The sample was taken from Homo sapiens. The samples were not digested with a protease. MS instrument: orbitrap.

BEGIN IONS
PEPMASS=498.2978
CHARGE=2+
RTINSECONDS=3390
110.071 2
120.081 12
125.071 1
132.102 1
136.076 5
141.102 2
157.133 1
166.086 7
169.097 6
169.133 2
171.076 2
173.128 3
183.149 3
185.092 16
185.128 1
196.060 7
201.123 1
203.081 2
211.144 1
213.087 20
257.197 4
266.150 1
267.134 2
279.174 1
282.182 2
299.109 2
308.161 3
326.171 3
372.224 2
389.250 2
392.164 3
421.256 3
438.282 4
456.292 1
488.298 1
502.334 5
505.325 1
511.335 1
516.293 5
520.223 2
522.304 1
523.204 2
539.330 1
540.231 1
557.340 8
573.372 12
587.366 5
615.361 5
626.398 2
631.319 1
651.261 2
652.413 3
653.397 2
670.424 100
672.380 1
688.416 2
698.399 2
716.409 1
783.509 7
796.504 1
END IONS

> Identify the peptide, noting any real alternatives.
DPLPAIRTL
Chance of being right: 0.99

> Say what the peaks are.
132.102 [y1]; 389.250 [y3]; 502.334 [y4]; 573.372 [y5]; 670.424 [y6]; 783.509 [y7]; 213.087 [b2]; 326.171 [b3]; 372.224 [y3-NH3]; 652.413 [y6-H2O]; 653.397 [y6-NH3]; 308.161 [b3-H2O]; 185.092 [a2]; 141.102 [int PA-CO]; 157.133 [int AI-CO]; 169.097 [int PA]; 183.149 [int PL-CO]; 185.128 [int AI]; 211.144 [int PL]; 282.182 [int LPA]; 438.282 [int PAIR]; 539.330 [int PAIRT]

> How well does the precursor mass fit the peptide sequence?
theoretical_mz=498.2978; error=-0.1 ppm.